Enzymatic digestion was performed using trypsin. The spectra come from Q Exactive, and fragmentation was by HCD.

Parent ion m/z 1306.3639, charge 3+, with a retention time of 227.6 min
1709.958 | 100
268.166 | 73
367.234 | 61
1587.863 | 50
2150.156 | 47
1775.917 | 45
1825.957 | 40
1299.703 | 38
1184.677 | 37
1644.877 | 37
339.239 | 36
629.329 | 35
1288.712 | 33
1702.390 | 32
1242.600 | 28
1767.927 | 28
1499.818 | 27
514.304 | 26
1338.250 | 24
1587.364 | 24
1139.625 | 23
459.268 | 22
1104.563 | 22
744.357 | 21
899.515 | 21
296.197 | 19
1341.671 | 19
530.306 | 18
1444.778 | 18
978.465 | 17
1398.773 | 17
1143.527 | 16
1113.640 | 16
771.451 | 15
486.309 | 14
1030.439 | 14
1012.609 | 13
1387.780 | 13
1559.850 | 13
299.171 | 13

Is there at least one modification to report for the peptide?
Yes. Reportable: deamidation on N7.

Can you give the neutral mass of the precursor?
3916.070 Da. Working: subtract the proton mass 1.00728 from the m/z, then multiply by 3.

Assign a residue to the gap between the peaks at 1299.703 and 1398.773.
The separation is 99.070, consistent with valine (V) at residue mass 99.068.

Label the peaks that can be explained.
y4 459.268 | y5 530.306 | y7 771.451 | y8 899.515 | y10 1113.640 | y11 1184.677 | y12 1299.703 | y13 1398.773 | y14 1499.818 | y16 1709.958 | y20 2150.156 | y21++ 1139.625 | y24++ 1288.712 | y25++ 1338.250 | y26++ 1387.780 | y30++ 1587.364 | y31++ 1644.877 | y32++ 1702.390 | y33++ 1775.917 | b3 268.166 | b4 367.234 | b5 514.304 | b6 629.329 | b7 744.357 | b11 1143.527 | b12 1242.600 | b13 1341.671 | b17 1767.927 | b21++ 1104.563 | a4 339.239 | a5 486.309 | internal PVV 296.197 | internal VAQ 299.171 | y30++ M+1 1587.863

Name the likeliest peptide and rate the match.
1. APVVFDN[+0.9840]GNDLVVAQVKPDLDPITVDATLQQLAGNLR [fairly high, 95%]

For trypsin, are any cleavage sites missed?
No missed sites.

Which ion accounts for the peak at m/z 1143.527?
At m/z 1143.527 the ion is b11, which denotes the first 11 residues (APVVFDNGNDL), charge 1+.